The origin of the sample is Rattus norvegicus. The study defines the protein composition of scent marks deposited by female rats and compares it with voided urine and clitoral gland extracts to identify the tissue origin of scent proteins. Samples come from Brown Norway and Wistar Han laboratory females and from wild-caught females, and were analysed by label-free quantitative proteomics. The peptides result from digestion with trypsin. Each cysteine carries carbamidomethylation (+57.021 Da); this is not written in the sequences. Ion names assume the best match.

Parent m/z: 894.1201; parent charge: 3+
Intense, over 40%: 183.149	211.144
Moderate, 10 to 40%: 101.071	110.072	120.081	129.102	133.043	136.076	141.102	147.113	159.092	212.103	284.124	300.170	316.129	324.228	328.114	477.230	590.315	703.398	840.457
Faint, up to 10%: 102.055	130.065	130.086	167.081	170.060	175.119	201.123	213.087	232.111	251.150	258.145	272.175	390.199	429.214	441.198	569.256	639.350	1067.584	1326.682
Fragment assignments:
101.071: imm. Q
102.055: imm. E
110.072: imm. H
120.081: imm. F
129.102: y1-H2O
130.086: y1-NH3
133.043: imm. C(cam)
147.113: y1
159.092: imm. W
183.149: a2
201.123: int(LS)
211.144: b2
213.087: int(PD)
251.150: int(IH)
258.145: y2-H2O
272.175: int(IW-CO)
300.170: int(IW)
316.129: int(WE)
324.228: b3
328.114: int(PDD)
390.199: y3
429.214: int(IWE)
441.198: int(PDDL)
477.230: y4
569.256: int(PDDLQ)
590.315: y5
639.350: b5
703.398: y6
840.457: y7
1067.584: y9
1326.682: y11
First choice: PLIWEFPDDLQCVNIHLLSNEK (99%)
Chemical formula: C122H186N30O36S; Calculated monoisotopic mass: 2679.3367 Da; Mass error: +0.7 ppm; Bonds covered: 11 of 21; Residues whose order the peaks leave open: P1-L2, W4-E5, F6-Q11, C12-V13, N14-I15, N20-E21